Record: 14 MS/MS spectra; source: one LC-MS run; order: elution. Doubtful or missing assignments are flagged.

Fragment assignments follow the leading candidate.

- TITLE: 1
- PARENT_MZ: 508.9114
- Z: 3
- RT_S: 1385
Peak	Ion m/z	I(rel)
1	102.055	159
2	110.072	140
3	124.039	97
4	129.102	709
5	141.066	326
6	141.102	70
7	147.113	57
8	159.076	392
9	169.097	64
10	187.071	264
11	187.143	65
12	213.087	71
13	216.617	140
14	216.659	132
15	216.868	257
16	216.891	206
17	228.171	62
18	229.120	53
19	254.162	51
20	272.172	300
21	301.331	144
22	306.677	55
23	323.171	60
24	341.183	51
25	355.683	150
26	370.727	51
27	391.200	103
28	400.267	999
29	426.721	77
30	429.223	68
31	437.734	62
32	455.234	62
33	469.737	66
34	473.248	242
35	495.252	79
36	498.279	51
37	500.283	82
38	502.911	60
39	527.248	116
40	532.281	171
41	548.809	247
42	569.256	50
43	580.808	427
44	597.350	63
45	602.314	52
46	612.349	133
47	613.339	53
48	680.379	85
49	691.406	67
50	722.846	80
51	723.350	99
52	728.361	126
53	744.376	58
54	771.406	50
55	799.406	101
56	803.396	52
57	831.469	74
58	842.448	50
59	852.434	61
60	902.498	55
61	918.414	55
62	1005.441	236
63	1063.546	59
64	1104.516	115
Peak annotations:
- E immonium, 102.055
- H immonium, 110.072
- y8-CH4SO++, 437.734
- y8++, 469.737
- y9-CH4SO++, 495.252
- y4+, 498.279
- parent-H2O+++, 502.911
- y9++, 527.248
- b5-H2O+, 569.256
- y5+, 597.350
- y6+, 744.376
Suggested sequence: QETLDGHM(ox)VVRSH
Estimated confidence: favoured, 70%
Also possible: none

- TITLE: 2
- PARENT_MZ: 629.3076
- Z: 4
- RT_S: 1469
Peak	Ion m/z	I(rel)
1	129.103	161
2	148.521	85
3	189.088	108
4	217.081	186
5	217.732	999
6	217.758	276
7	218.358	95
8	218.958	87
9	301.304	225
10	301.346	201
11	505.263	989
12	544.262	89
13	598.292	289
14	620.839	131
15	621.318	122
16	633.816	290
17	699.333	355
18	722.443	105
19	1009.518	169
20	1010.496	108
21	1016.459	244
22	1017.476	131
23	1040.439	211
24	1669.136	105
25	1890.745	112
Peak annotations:
- y1-H2O+, 129.103
- y10++, 505.263
- y12++, 598.292
- y13++, 633.816
- y14++, 699.333
- y10+, 1009.518
- b11+, 1016.459
Suggested sequence: SRGSQSVEGAGVMAGEPPSHSSGGRK at M+2
Estimated confidence: uncertain, 60%
Also possible: none

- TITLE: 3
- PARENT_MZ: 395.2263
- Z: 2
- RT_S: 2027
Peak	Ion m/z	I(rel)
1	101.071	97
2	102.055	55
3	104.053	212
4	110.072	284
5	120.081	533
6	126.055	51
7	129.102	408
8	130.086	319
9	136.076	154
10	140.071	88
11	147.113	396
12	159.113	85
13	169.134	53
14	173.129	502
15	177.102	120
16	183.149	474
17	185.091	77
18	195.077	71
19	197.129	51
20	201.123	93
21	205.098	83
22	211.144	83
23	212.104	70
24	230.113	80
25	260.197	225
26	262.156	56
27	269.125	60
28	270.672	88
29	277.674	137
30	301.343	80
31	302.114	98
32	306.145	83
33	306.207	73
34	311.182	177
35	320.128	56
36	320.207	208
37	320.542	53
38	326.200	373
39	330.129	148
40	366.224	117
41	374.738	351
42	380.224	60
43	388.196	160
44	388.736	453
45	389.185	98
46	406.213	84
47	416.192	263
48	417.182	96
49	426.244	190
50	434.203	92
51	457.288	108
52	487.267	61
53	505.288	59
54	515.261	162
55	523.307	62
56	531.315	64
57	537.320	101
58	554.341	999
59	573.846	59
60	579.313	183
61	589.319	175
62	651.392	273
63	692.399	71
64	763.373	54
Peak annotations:
- M immonium, 104.053
- y1-H2O+, 129.102
- y1-NH3+, 130.086
- y1+, 147.113
- a2+, 183.149
- b2+, 211.144
- y2+, 260.197
- y5+, 579.313
- y6+, 692.399
Suggested sequence: PISTMIK
Estimated confidence: outside chance, 30%
Also possible: PVFGELK (outside chance, 20%)

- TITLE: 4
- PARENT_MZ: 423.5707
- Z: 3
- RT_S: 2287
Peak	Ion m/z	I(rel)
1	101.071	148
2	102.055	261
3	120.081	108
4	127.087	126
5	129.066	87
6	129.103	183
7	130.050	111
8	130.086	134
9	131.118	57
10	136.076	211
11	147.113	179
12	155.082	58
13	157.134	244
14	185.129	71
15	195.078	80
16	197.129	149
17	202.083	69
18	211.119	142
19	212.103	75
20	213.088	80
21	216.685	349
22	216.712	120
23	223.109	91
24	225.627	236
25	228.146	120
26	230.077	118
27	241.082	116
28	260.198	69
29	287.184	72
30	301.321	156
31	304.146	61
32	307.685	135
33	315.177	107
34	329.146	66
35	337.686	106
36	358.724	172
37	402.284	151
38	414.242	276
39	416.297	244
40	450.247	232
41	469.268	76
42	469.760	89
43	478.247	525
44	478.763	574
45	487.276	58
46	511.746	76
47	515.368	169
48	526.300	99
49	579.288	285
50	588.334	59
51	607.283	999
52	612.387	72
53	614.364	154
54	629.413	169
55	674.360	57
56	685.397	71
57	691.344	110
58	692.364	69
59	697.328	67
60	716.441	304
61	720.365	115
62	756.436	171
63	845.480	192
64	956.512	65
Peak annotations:
- y1-H2O+, 129.103
- y1-NH3+, 130.086
- y1+, 147.113
- a2+, 157.134
- b2+, 185.129
- y5++, 307.685
- y3+, 402.284
- y5+, 614.364
- y6+, 685.397
- y7+, 756.436
Suggested sequence: ALNDVAAPDVRK
Estimated confidence: probable, 90%
Also possible: none
Modified residues: none | Formula: C54H93N17O18 | Error: +1.4 ppm | Peptide ends: one end was not made by the enzyme

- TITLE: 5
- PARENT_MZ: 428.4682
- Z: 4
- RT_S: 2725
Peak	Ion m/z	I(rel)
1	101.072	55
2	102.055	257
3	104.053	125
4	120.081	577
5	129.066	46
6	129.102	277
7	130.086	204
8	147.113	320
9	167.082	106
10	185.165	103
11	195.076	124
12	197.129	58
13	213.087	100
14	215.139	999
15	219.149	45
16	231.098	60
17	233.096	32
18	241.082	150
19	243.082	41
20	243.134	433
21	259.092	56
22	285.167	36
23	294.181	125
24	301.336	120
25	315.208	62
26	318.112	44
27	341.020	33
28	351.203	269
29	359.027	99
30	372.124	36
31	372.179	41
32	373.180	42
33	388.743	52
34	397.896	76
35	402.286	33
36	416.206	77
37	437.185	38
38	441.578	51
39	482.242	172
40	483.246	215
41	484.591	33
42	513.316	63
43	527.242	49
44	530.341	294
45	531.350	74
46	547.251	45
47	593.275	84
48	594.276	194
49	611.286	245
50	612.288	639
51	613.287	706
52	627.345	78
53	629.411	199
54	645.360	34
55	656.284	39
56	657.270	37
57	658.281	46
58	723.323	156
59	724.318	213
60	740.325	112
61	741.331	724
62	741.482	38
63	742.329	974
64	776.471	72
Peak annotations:
- Q immonium, 101.072
- a1+, 102.055
- M immonium, 104.053
- F immonium, 120.081
- y1-H2O+, 129.102
- y1-NH3+, 130.086
- y1+, 147.113
- a2+, 231.098
- b2-H2O+, 241.082
- b2+, 259.092
- y5++, 315.208
- y6++, 388.743
- y9+++, 397.896
- y3+, 402.286
- int. MRQ, 416.206
- y10+++, 441.578
- y11+++, 484.591
- y4-NH3+, 513.316
- y4+, 530.341
- int. MRQM, 547.251
- y5+, 629.411
- b5-H2O+, 657.270
- y6+, 776.471
Suggested sequence: EEEMRQMFVQRVK at M+1
Estimated confidence: secure, 99%
Also possible: none
Modified residues: none | Formula: C72H120N22O22S2

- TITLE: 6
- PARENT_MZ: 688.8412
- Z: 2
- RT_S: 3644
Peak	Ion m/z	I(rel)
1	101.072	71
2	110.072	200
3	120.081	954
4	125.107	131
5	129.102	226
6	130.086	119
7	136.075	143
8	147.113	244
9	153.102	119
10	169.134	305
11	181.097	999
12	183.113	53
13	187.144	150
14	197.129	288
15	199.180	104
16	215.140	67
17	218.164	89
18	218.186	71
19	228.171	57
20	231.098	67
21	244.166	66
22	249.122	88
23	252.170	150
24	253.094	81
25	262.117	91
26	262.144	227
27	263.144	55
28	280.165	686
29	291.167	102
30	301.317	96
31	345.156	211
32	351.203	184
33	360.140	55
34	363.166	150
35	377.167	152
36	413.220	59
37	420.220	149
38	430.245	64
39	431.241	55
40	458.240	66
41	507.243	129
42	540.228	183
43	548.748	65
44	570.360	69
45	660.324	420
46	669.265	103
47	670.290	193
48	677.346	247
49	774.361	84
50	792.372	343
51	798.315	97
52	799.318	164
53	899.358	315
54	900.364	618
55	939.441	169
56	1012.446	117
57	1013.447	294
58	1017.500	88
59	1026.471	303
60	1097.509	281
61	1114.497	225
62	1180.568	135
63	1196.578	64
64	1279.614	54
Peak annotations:
- Q immonium, 101.072
- y1-H2O+, 129.102
- y1-NH3+, 130.086
- Y immonium, 136.075
- y1+, 147.113
- a2+, 169.134
- b2+, 197.129
- y6+, 570.360
- y10+, 1017.500
- y11+, 1180.568
Suggested sequence: PVYTQDCPLAAAK
Estimated confidence: favoured, 70%
Also possible: none

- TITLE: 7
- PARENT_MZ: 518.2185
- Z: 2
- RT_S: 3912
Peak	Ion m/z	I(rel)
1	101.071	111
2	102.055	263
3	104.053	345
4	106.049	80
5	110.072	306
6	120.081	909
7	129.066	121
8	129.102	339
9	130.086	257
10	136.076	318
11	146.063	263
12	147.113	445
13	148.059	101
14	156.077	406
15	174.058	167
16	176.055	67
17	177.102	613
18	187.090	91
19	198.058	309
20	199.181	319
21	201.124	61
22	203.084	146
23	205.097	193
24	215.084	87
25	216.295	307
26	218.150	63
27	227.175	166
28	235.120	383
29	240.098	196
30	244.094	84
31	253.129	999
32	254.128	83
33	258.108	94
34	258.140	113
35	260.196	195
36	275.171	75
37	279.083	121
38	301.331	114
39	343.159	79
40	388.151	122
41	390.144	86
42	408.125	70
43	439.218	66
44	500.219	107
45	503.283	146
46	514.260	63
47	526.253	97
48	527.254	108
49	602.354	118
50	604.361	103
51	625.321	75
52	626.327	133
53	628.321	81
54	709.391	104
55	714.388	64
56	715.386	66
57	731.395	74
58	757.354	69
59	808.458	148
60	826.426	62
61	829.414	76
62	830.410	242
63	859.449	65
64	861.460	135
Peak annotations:
- E immonium, 102.055
- M immonium, 104.053
- H immonium, 110.072
- F immonium, 120.081
- y1+, 156.077
- b2-CH4SO+, 215.084
- y2-H2O+, 235.120
- y2+, 253.129
- b2+, 279.083
- b3+, 408.125
- y6+, 757.354
Suggested sequence: M(ox)MEEFVPH
Estimated confidence: favoured, 70%
Also possible: MM(ox)EEFVPH (outside chance, 25%)

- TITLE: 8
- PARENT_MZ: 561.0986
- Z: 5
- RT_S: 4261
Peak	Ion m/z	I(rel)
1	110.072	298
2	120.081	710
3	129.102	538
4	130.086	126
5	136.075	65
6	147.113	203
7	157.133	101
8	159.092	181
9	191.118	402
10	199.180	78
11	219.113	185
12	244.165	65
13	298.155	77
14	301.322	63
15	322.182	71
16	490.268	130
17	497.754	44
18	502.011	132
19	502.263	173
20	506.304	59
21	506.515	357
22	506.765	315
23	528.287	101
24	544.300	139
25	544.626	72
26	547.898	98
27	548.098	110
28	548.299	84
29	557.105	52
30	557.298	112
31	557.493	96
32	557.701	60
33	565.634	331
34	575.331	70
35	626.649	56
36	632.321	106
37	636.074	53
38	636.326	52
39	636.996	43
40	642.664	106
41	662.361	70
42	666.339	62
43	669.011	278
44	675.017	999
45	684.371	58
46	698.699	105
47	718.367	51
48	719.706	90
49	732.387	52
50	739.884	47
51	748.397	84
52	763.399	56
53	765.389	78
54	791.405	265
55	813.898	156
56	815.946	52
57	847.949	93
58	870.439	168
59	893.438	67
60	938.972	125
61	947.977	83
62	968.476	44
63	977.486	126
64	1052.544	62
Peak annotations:
- H immonium, 110.072
- y1-H2O+, 129.102
- y1-NH3+, 130.086
- Y immonium, 136.075
- y1+, 147.113
- W immonium, 159.092
- y5++, 322.182
- y13+++, 490.268
- y4+, 506.304
- parent-CH4SO^5, 547.898
- parent-CH4SO^5 isotope, 548.098
- parent-CH4SO^5 2nd isotope, 548.299
- parent-NH3^5, 557.298
- parent-NH3^5 isotope, 557.493
- y15+++, 565.634
- b5+, 575.331
- b6+, 662.361
- b11++, 666.339
- b19+++, 719.706
- b20+++, 765.389
- b7+, 791.405
- y15-CH4SO++, 815.946
- y15++, 847.949
- b8+, 977.486
Suggested sequence: YRALASEWKPEIRLPSGSDHVM(ox)LK at M+2
Estimated confidence: probable, 85%
Also possible: none
Modified residues: oxidation on M22 | Formula: C125H199N35O36S

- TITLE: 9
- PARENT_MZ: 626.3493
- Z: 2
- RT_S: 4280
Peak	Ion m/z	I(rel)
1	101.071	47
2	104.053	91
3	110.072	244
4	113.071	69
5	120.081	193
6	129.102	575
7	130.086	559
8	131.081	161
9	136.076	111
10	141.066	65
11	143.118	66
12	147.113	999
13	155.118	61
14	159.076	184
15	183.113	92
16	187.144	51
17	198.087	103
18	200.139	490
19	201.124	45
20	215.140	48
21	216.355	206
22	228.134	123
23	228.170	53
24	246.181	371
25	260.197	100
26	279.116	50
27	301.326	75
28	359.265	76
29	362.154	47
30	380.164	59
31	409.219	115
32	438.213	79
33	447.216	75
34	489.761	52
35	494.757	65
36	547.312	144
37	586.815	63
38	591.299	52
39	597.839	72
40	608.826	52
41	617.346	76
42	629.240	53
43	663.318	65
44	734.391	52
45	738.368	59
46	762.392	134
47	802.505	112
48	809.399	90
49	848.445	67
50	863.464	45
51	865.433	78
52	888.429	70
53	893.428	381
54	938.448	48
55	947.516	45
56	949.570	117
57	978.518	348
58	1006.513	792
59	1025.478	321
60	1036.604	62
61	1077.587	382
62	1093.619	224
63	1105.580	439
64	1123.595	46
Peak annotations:
- M immonium, 104.053
- F immonium, 120.081
- y1-H2O+, 129.102
- y1-NH3+, 130.086
- a2+, 131.081
- b2-H2O+, 141.066
- y1+, 147.113
- b2+, 159.076
- b3-H2O+, 198.087
- y2-H2O+, 228.170
- y2+, 246.181
- y3+, 359.265
- b9-H2O++, 438.213
- b9++, 447.216
- b10-H2O++, 494.757
- y10++, 547.312
- y11++, 597.839
- parent-H2O++, 617.346
- b7+, 663.318
- a8+, 734.391
- b8+, 762.392
- a9+, 865.433
- b9+, 893.428
- y8+, 949.570
- a10+, 978.518
- b10+, 1006.513
- y9+, 1036.604
- a11+, 1077.587
- y10+, 1093.619
- b11+, 1105.580
Suggested sequence: GTGSFGRVMLVK
Estimated confidence: secure, 99%
Also possible: none
Modified residues: none | Formula: C55H94N16O15S | Error: +2.8 ppm | Peptide ends: one end was not made by the enzyme

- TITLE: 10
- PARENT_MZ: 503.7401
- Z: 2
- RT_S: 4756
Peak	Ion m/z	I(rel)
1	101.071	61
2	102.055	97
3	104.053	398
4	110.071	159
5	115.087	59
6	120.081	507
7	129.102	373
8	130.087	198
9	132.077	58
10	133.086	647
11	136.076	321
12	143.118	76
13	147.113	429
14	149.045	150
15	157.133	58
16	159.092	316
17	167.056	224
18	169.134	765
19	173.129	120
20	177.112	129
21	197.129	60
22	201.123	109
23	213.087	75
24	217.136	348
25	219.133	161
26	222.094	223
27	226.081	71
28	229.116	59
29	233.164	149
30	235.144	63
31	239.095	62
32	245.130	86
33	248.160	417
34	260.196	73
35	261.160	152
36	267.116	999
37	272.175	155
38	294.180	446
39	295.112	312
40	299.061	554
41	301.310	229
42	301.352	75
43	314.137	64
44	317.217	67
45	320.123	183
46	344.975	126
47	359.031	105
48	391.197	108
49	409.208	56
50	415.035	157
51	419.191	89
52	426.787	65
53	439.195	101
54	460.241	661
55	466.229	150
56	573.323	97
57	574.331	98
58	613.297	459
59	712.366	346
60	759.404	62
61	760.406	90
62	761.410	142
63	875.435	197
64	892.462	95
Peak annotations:
- M immonium, 104.053
- F immonium, 120.081
- y1-H2O+, 129.102
- y1-NH3+, 130.087
- Y immonium, 136.076
- y1+, 147.113
- a2+, 267.116
- y2+, 294.180
- b2+, 295.112
- int. FGD, 320.123
- y3-H2O+, 391.197
- y3+, 409.208
- int. VFGD, 419.191
- y4+, 466.229
- y5+, 613.297
- y6+, 712.366
- y7+, 875.435
Suggested sequence: MYVFGDFK
Estimated confidence: secure, 99%
Also possible: none
Modified residues: none | Formula: C49H67N9O12S | Error: +2.6 ppm | Peptide ends: one end was not made by the enzyme

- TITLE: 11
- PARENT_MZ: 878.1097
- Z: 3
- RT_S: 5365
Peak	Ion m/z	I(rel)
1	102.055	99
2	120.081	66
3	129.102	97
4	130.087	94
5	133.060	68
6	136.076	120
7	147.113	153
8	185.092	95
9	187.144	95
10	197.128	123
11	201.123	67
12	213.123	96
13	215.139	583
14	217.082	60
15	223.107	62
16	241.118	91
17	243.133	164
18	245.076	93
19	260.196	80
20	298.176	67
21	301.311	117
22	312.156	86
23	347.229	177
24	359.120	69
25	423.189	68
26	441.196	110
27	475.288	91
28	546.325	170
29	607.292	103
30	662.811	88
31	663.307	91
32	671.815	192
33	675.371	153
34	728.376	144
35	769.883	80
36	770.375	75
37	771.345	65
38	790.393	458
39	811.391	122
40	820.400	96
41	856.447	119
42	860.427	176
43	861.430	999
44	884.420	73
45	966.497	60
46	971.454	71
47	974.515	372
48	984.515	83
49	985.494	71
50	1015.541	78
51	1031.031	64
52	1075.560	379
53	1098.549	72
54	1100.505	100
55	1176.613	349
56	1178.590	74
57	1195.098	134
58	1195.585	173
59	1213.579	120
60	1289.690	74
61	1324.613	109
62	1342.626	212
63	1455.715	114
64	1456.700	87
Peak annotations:
- a1+, 102.055
- y1-H2O+, 129.102
- y1-NH3+, 130.087
- y1+, 147.113
- int. IS, 201.123
- a2+, 215.139
- int. SE, 217.082
- b2+, 243.133
- int. DE, 245.076
- y2+, 260.196
- b3-H2O+, 312.156
- y3+, 347.229
- int. NDE, 359.120
- b4-H2O+, 441.196
- y4+, 475.288
- y5+, 546.325
- b10++, 607.292
- b11-H2O++, 662.811
- b11-NH3++, 663.307
- b11++, 671.815
- y6+, 675.371
- b13-H2O++, 769.883
- b13-NH3++, 770.375
- y7+, 790.393
- b14-H2O++, 820.400
- b7+, 856.447
- y8+, 861.430
- b8-H2O+, 966.497
- y9+, 974.515
- b8+, 984.515
- y10+, 1075.560
- b9+, 1098.549
- y11+, 1176.613
- y21++, 1195.098
- b10-H2O+, 1195.585
- b10+, 1213.579
- y12+, 1289.690
- b11-H2O+, 1324.613
- b11+, 1342.626
- b12+, 1455.715
Suggested sequence: EISELRQQNDELTTLADEAQSLK at M+1
Estimated confidence: secure, 99%
Also possible: none
Modified residues: none | Formula: C109H183N31O44

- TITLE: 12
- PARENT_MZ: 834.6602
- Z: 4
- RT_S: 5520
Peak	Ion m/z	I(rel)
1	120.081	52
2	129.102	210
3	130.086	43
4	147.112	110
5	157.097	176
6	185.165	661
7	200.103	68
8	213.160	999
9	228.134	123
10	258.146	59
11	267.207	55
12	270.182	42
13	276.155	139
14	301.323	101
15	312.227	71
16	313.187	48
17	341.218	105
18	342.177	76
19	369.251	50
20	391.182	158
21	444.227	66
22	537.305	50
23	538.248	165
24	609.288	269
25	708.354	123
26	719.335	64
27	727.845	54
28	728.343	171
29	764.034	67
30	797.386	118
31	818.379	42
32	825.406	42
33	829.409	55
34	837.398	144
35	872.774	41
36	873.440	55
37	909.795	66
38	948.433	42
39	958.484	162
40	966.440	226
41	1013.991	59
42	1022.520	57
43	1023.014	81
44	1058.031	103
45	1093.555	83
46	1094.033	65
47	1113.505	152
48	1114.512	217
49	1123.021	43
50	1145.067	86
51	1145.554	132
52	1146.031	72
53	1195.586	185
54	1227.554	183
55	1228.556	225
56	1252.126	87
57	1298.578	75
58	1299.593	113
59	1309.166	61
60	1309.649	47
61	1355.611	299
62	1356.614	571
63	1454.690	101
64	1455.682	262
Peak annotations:
- a2+, 129.102
- y1-NH3+, 130.086
- y1+, 147.112
- b2+, 157.097
- y23+++, 797.386
- y25+++, 872.774
- y18++, 958.484
- y19-NH3++, 1013.991
- y19++, 1022.520
- y19++ isotope, 1023.014
- y20++, 1058.031
- y21++, 1093.555
- y22++, 1145.067
- y23++, 1195.586
- y24++, 1252.126
Suggested sequence: GVGSSMAQ(deam)LLTCAAQGNEHYTGVAARETAQALK at M+1
Estimated confidence: favoured, 65%
Also possible: GVGSSMAQLLTCAAQGNEHYTGVAARETAQALK at M+2 (outside chance, 25%)

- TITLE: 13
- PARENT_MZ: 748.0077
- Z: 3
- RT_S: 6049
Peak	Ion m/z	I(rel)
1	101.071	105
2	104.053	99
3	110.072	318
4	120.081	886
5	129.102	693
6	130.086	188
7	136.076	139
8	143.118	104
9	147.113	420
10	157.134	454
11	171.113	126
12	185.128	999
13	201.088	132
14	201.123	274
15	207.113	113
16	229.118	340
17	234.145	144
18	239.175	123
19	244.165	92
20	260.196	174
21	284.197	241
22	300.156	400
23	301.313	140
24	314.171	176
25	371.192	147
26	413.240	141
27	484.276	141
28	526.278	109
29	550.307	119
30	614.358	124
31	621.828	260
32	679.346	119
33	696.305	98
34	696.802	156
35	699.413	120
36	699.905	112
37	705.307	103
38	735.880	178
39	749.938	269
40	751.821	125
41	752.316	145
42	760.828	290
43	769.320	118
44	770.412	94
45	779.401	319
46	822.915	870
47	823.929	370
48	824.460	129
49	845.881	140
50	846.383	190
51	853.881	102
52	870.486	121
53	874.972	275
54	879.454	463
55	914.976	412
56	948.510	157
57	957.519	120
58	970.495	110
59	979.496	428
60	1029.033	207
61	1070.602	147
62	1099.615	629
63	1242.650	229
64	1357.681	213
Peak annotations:
- H immonium, 110.072
- F immonium, 120.081
- y1-H2O+, 129.102
- y1-NH3+, 130.086
- y1+, 147.113
- a2+, 207.113
- y2+, 234.145
- y9++, 526.278
Suggested sequence: FSEHFSIHCCPPFTFLN(deam)SK
Estimated confidence: outside chance, 35%
Also possible: none

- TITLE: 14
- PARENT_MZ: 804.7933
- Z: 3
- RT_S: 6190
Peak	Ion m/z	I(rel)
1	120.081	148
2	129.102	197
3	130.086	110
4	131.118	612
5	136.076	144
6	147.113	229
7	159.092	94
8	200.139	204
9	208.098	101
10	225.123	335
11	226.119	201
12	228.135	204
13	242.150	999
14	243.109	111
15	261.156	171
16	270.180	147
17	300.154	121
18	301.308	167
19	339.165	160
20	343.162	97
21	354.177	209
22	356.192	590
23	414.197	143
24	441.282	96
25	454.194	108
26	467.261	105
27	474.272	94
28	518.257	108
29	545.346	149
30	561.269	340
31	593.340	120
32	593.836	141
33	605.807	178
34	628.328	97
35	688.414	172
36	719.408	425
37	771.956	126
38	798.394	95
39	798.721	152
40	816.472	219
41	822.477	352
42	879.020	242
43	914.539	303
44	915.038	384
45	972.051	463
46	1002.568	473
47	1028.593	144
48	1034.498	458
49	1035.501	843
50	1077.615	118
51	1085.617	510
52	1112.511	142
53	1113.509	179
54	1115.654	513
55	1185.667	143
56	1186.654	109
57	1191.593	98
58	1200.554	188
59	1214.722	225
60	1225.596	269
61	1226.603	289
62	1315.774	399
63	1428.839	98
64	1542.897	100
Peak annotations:
- y1-H2O+, 129.102
- y1-NH3+, 130.086
- y1+, 147.113
- y2-H2O+, 200.139
- b2-NH3+, 225.123
- int. NL, 228.135
- b2+, 242.150
- int. QN, 243.109
- int. LDA, 300.154
- b3-NH3+, 339.165
- int. NLD, 343.162
- b3+, 356.192
- int. NLDA, 414.197
- y6+, 688.414
- y14++, 771.956
- y7+, 816.472
- y15++, 822.477
- y16++, 879.020
- y17++, 914.539
- y17++ isotope, 915.038
- y18++, 972.051
- y9+, 1002.568
- y19++, 1028.593
- y20++, 1085.617
- y10+, 1115.654
- y11+, 1214.722
- y12+, 1315.774
- y13+, 1428.839
- y14+, 1542.897
Suggested sequence: LQNLDALTNLTVLSVQSNRLAK at M+1
Estimated confidence: secure, 99%
Also possible: none
Modified residues: none | Formula: C104H183N31O34

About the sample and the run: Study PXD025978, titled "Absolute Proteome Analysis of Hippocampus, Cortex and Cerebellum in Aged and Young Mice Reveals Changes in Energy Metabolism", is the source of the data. The sample analysed here came from Mus musculus. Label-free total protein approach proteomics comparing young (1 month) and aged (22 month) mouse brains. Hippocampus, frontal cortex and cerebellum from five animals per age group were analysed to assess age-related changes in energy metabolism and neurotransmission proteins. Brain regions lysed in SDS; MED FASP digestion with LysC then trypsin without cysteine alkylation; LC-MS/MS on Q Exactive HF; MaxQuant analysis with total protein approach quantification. The sample: strain: C57BL/10J; extract: SDS lysate, MED FASP LysC and trypsin digest. The proteins had been digested by trypsin. Fragmentation by HCD; spectra measured on Q Exactive HF.